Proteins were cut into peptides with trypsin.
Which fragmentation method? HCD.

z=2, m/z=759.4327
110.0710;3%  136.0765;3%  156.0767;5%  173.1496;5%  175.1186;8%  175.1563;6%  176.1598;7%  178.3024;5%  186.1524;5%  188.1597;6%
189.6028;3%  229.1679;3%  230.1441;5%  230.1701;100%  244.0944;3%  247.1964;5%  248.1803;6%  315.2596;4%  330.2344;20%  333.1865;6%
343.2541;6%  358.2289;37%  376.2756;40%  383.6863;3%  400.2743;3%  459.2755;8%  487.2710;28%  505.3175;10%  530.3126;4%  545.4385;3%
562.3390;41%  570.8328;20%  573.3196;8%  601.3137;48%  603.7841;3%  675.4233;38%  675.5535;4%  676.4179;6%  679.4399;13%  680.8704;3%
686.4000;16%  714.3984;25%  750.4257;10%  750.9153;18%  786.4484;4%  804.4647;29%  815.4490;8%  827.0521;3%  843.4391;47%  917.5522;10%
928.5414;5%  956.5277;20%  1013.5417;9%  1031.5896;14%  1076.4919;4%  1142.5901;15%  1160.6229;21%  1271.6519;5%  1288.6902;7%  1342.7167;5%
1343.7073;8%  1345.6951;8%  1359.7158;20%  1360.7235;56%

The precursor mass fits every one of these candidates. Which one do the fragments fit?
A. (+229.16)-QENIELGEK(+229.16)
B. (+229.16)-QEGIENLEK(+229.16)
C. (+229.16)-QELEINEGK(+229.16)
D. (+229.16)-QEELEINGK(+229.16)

A, peptide (+229.16)-QENIELGEK(+229.16). Series b and y, matched ions: 16 for A, 8 for B, 8 for C and 6 for D.

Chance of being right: 99%
Annotation: 376.2756 is y1 | 505.3175 is y2 | 562.3390 is y3 | 675.4233 is y4 | 804.4647 is y5 | 917.5522 is y6 | 459.2755 is y6²⁺ | 1031.5896 is y7 | 358.2289 is b1 | 487.2710 is b2 | 601.3137 is b3 | 714.3984 is b4 | 843.4391 is b5 | 956.5277 is b6 | 1013.5417 is b7 | 1142.5901 is b8 | 786.4484 is y5-H2O | 330.2344 is a1 | 573.3196 is a3 | 686.4000 is a4 | 815.4490 is a5 | 750.4257 is prec-H2O²⁺ | 750.9153 is prec-NH3²⁺ | 244.0944 is internal EN | 230.1701 is cleaved tag